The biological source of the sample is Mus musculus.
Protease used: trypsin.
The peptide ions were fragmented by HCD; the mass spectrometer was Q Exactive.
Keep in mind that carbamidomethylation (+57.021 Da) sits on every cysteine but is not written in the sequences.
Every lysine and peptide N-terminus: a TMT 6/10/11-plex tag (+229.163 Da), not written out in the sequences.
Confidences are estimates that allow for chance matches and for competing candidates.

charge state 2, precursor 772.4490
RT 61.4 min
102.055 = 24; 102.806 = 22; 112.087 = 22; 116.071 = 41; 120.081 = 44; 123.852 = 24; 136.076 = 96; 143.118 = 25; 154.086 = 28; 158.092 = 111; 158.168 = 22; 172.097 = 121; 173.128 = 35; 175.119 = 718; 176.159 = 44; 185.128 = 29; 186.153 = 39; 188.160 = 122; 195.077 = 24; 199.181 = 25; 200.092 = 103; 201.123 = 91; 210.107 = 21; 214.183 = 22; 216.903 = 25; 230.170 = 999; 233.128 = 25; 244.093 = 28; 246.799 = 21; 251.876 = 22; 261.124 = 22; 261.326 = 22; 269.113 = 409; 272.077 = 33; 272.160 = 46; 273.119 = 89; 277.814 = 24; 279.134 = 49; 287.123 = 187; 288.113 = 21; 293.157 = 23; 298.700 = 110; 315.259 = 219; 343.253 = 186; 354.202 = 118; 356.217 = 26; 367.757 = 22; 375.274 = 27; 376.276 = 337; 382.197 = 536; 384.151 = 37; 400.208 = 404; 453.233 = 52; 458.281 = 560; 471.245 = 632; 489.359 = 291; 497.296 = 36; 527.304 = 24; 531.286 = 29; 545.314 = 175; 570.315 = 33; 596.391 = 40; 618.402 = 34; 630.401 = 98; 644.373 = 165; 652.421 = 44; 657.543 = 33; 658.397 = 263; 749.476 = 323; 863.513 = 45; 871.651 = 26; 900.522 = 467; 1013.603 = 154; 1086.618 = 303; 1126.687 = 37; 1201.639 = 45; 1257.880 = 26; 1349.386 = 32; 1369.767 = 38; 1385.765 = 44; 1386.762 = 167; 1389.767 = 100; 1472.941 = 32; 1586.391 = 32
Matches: {"IDSLLELLQDR": "secure"}
Formula: C65[13C]4H119N16[15N]O22
Calculated mass: 1542.8820 Da
Share of listed intensity explained: 46%
Neutral mass: 1542.883 Da
Fragment ions:
102.055: immonium E
112.087: immonium R-NH3
158.092: y1-NH3
175.119: y1
230.170: tag ion
273.119: y2-NH3
315.259: a1
343.253: b1
356.217: int(LLE)
458.281: b2
527.304: b3-H2O
531.286: y4
545.314: b3
630.401: a4
644.373: y5
658.397: b4
900.522: b6
1013.603: b7
1086.618: y9
1126.687: b8
1201.639: y10
1369.767: b10